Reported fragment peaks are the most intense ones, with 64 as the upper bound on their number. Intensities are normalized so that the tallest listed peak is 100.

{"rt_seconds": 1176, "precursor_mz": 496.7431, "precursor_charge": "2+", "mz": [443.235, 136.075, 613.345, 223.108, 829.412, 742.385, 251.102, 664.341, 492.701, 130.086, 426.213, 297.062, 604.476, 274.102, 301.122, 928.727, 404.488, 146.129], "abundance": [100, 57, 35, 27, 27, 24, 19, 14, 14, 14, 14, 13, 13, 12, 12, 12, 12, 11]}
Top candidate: YSEGIPGNR - confident
Chemical formula: C42H65N13O15 | Monoisotopic mass: 991.4723 Da | Error: -0.7 ppm | Explained intensity: 73% | Backbone bonds with an ion: 4 of 8 | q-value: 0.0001 | Order not shown by the fragments: G4-I5, P6-R9
Marked peaks:
- 136.075: imm. Y
- 223.108: a2
- 251.102: b2
- 274.102: internal SEG
- 426.213: y4-NH3
- 443.235: y4
- 613.345: y6
- 742.385: y7
- 829.412: y8

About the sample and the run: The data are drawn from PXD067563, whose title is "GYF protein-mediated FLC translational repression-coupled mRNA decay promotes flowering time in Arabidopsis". Sample: Arabidopsis thaliana. Conditions of this sample: material: seedlings; time: 1 week old; genotype: wild type; treatment: GFP-Trap pull-down; extract: GFP-Trap immunoprecipitate, on-bead digest. Protease used: trypsin. Fragmentation was carried out by HCD, with Orbitrap Eclipse as the instrument.